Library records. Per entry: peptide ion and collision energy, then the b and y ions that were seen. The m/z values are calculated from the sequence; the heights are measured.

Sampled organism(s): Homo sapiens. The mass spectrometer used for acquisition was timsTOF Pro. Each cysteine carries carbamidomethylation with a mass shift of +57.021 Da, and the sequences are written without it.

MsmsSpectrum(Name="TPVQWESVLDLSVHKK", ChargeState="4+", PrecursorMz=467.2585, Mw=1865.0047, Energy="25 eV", peakList=[(199.108, 46, "b2"), (356.229, 85, "y6 2+"), (412.267, 48, "y3"), (426.235, 86, "b4"), (470.285, 83, "y8 2+"), (511.335, 64, "y4"), (598.367, 61, "y5"), (612.314, 62, "b5"), (711.451, 44, "y6"), (741.357, 89, "b6"), (826.478, 52, "y7"), (828.389, 66, "b7"), (939.562, 100, "y8")])

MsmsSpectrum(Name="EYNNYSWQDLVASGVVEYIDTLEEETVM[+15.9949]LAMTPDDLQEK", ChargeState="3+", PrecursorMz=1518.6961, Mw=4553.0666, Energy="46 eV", peakList=[(404.214, 100, "y3"), (517.298, 23, "y4"), (684.262, 46, "b5"), (747.352, 25, "y6"), (771.294, 56, "b6"), (844.405, 81, "y7"), (933.429, 37, "y16 2+"), (945.452, 32, "y8"), (957.374, 18, "b7"), (1076.493, 29, "y9"), (1105.016, 38, "y19 2+"), (1147.530, 36, "y10"), (1260.614, 23, "y11"), (1365.125, 20, "y23 2+"), (1407.649, 24, "y12"), (1412.612, 31, "b11"), (1483.649, 4, "b12"), (1570.681, 25, "b13")])

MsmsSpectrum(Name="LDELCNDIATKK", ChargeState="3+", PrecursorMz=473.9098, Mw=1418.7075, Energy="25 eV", peakList=[(229.118, 32, "b2"), (275.208, 37, "y2"), (358.161, 50, "b3"), (376.255, 30, "y3"), (447.293, 55, "y4"), (471.245, 22, "b4"), (475.242, 37, "y8 2+"), (531.784, 40, "y9 2+"), (560.377, 56, "y5"), (596.306, 100, "y10 2+"), (631.276, 20, "b5"), (653.819, 71, "y11 2+"), (675.404, 57, "y6"), (745.319, 14, "b6"), (789.446, 68, "y7"), (860.345, 37, "b7"), (949.477, 57, "y8"), (1062.561, 25, "y9")])

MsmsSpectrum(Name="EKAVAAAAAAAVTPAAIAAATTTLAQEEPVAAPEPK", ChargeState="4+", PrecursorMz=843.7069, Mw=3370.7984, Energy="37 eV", peakList=[(244.166, 51, "y2"), (329.182, 44, "b3"), (392.222, 51, "b9 2+"), (404.732, 30, "y8 2+"), (427.740, 43, "b10 2+"), (428.250, 19, "b4"), (463.259, 45, "b11 2+"), (470.261, 60, "y4"), (499.287, 35, "b5"), (512.793, 42, "b12 2+"), (541.298, 70, "y5"), (563.317, 100, "b13 2+"), (570.325, 24, "b6"), (597.804, 41, "y11 2+"), (611.843, 86, "b14 2+"), (612.335, 55, "y6"), (641.362, 44, "b7"), (647.362, 5, "b15 2+"), (682.880, 36, "b16 2+"), (711.404, 33, "y7"), (712.399, 31, "b8"), (739.422, 56, "b17 2+"), (740.388, 29, "y14 2+"), (774.941, 29, "b18 2+"), (783.436, 29, "b9"), (808.456, 48, "y8"), (810.459, 46, "b19 2+"), (841.436, 50, "y16 2+"), (854.473, 5, "b10"), (896.502, 35, "b21 2+"), (925.510, 22, "b11"), (937.499, 22, "y9"), (1024.579, 24, "b12"), (1066.542, 18, "y10"), (1124.097, 6, "y23 2+"), (1125.626, 32, "b13"), (1153.639, 51, "b26 2+"), (1174.621, 25, "y24 2+"), (1194.600, 32, "y11"), (1265.637, 27, "y12")])

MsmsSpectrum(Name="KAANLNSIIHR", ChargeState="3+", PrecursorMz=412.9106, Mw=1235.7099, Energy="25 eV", peakList=[(312.178, 61, "y2"), (313.193, 59, "y5 2+"), (385.219, 100, "b4"), (425.262, 54, "y3"), (498.303, 42, "b5"), (538.346, 46, "y4"), (625.378, 57, "y5"), (699.378, 44, "b7"), (739.421, 50, "y6")])

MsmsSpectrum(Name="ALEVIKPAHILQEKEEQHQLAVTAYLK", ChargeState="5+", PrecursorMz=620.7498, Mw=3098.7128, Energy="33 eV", peakList=[(260.197, 56, "y2"), (314.171, 37, "b3"), (423.260, 64, "y3"), (480.287, 98, "b9 2+"), (494.297, 49, "y4"), (503.800, 71, "y9 2+"), (526.324, 39, "b5"), (595.345, 100, "y5"), (636.359, 80, "y11 2+"), (694.413, 27, "y6"), (751.471, 29, "b7"), (765.402, 35, "y13 2+"), (765.451, 81, "y7"), (785.969, 41, "b14 2+"), (878.535, 59, "y8"), (959.567, 76, "b9"), (1006.593, 18, "y9"), (1014.542, 66, "y17 2+"), (1175.132, 32, "y20 2+")])

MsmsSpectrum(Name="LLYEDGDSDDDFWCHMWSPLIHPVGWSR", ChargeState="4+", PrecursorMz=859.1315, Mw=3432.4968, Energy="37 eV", peakList=[(227.175, 74, "b2"), (390.239, 100, "b3"), (581.330, 76, "y10 2+"), (701.373, 85, "y6"), (838.432, 7, "y7"), (931.951, 39, "y15 2+"), (951.516, 46, "y8")])

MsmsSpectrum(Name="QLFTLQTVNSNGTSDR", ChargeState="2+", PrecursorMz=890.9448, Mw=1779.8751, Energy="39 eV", peakList=[(242.150, 77, "b2"), (389.218, 73, "b3"), (490.266, 24, "b4"), (535.247, 100, "y5"), (603.350, 61, "b5"), (649.290, 87, "y6"), (736.322, 95, "y7"), (850.365, 23, "y8"), (931.525, 76, "b8"), (949.433, 26, "y9"), (1050.481, 65, "y10"), (1178.540, 78, "y11"), (1291.624, 53, "y12"), (1539.740, 62, "y14")])